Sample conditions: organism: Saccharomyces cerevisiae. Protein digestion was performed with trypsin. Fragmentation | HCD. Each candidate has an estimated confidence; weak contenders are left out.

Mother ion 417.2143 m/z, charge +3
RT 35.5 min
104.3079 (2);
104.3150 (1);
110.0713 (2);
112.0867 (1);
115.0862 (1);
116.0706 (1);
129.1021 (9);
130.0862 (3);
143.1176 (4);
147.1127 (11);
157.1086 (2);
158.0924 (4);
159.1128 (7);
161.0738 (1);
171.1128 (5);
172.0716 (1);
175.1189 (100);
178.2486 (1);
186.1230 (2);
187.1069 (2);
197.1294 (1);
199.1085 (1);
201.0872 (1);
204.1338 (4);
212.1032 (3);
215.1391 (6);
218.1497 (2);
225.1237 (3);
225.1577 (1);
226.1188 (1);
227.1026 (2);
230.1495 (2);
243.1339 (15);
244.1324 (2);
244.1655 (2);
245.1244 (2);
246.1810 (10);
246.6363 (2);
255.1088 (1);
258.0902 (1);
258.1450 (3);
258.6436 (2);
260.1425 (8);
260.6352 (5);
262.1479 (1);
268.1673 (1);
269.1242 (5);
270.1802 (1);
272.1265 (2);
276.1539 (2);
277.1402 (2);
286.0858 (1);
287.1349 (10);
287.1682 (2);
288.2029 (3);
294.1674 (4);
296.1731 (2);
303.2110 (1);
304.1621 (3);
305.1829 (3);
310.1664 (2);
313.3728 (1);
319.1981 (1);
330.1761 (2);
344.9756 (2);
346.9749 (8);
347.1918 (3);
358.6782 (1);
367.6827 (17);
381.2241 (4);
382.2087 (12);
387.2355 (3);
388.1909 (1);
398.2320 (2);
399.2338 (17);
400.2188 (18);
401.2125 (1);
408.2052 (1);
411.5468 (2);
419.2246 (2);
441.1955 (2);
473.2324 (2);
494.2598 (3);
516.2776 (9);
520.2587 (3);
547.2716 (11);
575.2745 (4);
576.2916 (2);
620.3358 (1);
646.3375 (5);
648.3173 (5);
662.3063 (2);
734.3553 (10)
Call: HRPEVDPNTGK - high
Modified residues: none
Formula: C52H84N18O18
Error: -0.0 ppm
Intensity explained: 23%
Cleavages seen: 8 of 10
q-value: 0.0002
Residues the ladder does not order: H1-R2, P3-E4
Identified fragments:
immonium H	110.0713
immonium R-17	112.0867
y1-18	129.1021
y1-17	130.0862
y1	147.1127
y2-18	186.1230
y2-17	187.1069
y2	204.1338
y5^2	258.6436
b4^2	260.6352
b2-18	276.1539
b2-17	277.1402
y3-18	287.1682
b2	294.1674
y3	305.1829
b5^2	310.1664
b6-18^2	358.6782
b6^2	367.6827
y4-18	401.2125
y4	419.2246
internal PEVD	441.1955
b8^2	473.2324
y5	516.2776
b4	520.2587
b6	734.3553